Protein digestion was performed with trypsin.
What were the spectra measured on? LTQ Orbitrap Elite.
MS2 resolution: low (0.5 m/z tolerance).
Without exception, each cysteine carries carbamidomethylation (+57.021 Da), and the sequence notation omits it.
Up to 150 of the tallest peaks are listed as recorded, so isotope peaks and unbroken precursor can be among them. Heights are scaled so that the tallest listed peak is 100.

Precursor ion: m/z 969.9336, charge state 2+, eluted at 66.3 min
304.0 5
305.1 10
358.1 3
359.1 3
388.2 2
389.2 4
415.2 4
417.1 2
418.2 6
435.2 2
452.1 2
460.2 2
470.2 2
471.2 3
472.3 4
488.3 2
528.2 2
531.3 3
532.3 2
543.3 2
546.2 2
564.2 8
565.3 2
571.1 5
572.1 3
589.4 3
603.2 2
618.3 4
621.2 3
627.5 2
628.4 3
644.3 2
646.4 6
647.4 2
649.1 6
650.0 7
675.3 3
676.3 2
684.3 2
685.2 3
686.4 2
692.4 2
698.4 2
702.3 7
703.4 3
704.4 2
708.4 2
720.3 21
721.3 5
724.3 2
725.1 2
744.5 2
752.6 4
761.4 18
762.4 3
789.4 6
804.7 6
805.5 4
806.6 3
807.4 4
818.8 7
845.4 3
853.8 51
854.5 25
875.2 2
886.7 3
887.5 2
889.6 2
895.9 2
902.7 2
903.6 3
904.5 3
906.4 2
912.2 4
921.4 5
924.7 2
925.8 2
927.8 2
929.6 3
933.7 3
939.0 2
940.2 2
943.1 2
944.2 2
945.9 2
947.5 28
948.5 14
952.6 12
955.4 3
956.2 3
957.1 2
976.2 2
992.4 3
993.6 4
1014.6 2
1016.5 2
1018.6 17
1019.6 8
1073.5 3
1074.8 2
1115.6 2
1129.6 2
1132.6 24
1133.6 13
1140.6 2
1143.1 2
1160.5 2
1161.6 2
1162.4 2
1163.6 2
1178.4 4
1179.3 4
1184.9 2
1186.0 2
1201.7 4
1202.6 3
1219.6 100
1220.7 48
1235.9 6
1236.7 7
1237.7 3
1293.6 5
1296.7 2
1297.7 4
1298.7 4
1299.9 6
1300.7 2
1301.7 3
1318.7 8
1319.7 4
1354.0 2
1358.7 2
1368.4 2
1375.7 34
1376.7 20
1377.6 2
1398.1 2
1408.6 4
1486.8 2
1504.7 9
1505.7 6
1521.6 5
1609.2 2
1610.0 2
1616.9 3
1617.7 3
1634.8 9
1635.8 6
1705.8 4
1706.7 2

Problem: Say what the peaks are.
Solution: 305.1 is y3+ +ASK; 418.2 is y4+ +I; 531.3 is y5+ +L; 646.4 is y6+ +D; 761.4 is y7+ +D; 947.5 is y8+ +W; 1018.6 is y9+ +A; 1132.6 is y10+ +N; 1219.6 is y11+ +S; 1318.7 is y12+ +V; 1375.7 is y13+ +G; 1504.7 is y14+ +E; 304.0 is b3+ +MGD; 564.2 is b5+ +ME; 621.2 is b6+ +G; 720.3 is b7+ +V; 807.4 is b8+ +S; 921.4 is b9+ +N; 992.4 is b10+ +A; 1293.6 is b12+ +WD; 1408.6 is b13+ +D; 1521.6 is b14+ +L; 1634.8 is b15+ +I; 1705.8 is b16+ +A; 628.4 is y6-H2O+; 929.6 is y8-H2O+; 1115.6 is y10-NH3+; 1201.7 is y11-H2O+; 1301.7 is y12-NH3+; 1358.7 is y13-NH3+; 1486.8 is y14-H2O+; 417.1 is b4-H2O+; 546.2 is b5-H2O+; 702.3 is b7-H2O+; 789.4 is b8-H2O+; 692.4 is a7+; 565.3 is b5+ isotope; 647.4 is y6+ isotope; 703.4 is b7-H2O+ isotope; 721.3 is b7+ isotope; 762.4 is y7+ isotope; 948.5 is y8+ isotope; 1019.6 is y9+ isotope; 1133.6 is y10+ isotope; 1220.7 is y11+ isotope; 1319.7 is y12+ isotope; 1376.7 is y13+ isotope; 1505.7 is y14+ isotope; 1706.7 is b16+ isotope

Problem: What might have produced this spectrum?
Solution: MGDMEGVSNAWDDLIASK - 0.99

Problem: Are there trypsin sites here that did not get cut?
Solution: Zero missed sites.

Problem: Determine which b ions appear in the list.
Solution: b3, b5, b6, b7, b8, b9, b10, b12, b13, b14, b15 and b16.

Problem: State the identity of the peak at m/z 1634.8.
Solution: At m/z 1634.8: b15+, corresponding to the first 15 residues (MGDMEGVSNAWDDLI), charge 1+.

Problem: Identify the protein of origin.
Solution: Kinetoplast polyadenylation/uridylation factor 1 (10C8.390, Q587F7), residues 654 to 671.